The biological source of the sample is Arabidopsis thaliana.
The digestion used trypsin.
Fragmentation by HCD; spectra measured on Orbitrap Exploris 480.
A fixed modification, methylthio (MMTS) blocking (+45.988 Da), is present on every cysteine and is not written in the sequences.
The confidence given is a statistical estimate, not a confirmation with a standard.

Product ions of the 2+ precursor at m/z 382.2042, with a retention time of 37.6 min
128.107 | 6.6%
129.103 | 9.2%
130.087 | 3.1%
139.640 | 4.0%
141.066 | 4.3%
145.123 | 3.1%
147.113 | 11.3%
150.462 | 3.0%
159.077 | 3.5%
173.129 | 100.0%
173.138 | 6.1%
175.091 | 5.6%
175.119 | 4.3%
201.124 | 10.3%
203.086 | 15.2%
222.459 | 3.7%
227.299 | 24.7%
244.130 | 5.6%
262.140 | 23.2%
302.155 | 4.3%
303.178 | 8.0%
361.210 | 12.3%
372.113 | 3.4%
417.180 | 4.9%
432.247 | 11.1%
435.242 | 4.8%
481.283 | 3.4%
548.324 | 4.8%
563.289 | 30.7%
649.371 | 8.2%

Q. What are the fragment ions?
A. y1+ +K = 147.113, y2+ +D = 262.140, y3+ +V = 361.210, y4+ +A = 432.247, y5+ +M = 563.289, b2+ +SI = 201.124, y1-H2O+ = 129.103, y1-NH3+ = 130.087, y2-H2O+ = 244.130, a2+ = 173.129, int(MA-CO) = 175.091, int(MA) = 203.086, int(MAV) = 302.155, int(MAVD) = 417.180

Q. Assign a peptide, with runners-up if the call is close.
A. SIMAVDK
How sure: 0.99

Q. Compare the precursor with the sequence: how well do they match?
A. Expected m/z 382.2046; deviation -1.0 ppm.

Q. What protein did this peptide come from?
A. 3-dehydroquinate synthase, chloroplastic (DHQS, Q8VYV7), residues 396 to 402 (other genes whose proteins hold it: 2).

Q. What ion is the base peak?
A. Assignment for m/z 173.129: a2+, i.e. the first 2 residues (SI), charge 1+, minus CO.

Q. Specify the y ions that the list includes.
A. y1, y2, y3, y4 and y5.